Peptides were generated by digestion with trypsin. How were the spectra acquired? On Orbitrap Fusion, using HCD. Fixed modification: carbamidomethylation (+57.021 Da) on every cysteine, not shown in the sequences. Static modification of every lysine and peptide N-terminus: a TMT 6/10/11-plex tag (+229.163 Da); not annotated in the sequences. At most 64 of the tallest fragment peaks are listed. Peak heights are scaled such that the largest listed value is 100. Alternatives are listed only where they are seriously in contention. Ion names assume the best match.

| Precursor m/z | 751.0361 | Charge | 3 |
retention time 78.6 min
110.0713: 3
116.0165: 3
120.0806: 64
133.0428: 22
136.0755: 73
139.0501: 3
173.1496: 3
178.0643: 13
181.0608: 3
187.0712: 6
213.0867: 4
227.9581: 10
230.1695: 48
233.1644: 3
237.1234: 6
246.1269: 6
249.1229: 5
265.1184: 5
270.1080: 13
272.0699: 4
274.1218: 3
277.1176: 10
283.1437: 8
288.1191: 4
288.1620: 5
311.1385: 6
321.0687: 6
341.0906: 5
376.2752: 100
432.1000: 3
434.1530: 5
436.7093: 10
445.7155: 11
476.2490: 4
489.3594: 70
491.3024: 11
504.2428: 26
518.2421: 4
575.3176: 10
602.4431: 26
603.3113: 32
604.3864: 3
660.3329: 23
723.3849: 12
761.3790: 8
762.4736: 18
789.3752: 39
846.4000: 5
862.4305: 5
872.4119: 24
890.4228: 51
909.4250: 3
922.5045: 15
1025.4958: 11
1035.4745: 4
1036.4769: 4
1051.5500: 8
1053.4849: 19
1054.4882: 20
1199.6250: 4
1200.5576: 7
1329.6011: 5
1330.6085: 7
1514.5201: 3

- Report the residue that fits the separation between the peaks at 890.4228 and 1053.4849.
  The separation is 163.0621, consistent with tyrosine (Y) at residue mass 163.0633.

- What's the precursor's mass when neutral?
  2250.086 Da; that is (m/z − 1.00728) times 3.

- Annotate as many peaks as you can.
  {"imm F": 120.0806, "imm C(cam)": 133.0428, "imm Y": 136.0755, "int. GE": 187.0712, "intact tag": 230.1695, "int. TY-CO": 237.1234, "int. CL-CO": 246.1269, "int. FE-CO": 249.1229, "int. TY": 265.1184, "int. GET-H2O": 270.1080, "int. CL": 274.1218, "int. FE": 277.1176, "int. YF-CO": 283.1437, "int. GET": 288.1191, "int. YF": 311.1385, "int. CC": 321.0687, "y1": 376.2752, "int. CCL": 434.1530, "a3": 476.2490, "y2": 489.3594, "b3": 504.2428, "a4": 575.3176, "y3": 602.4431, "b4": 603.3113, "b5": 660.3329, "a6": 761.3790, "y4": 762.4736, "b6": 789.3752, "a7": 862.4305, "b7-H2O": 872.4119, "b7": 890.4228, "y5": 922.5045, "a8": 1025.4958, "b8-H2O": 1035.4745, "b8-H2O iso1": 1036.4769, "y6": 1051.5500, "b8": 1053.4849, "b8 iso1": 1054.4882, "b9": 1200.5576, "b10": 1329.6011, "b10 iso1": 1330.6085}

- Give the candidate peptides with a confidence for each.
  GGCVGETYFECCLLK, secure

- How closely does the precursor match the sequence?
  Calc. m/z 751.0369, error -1.1 ppm.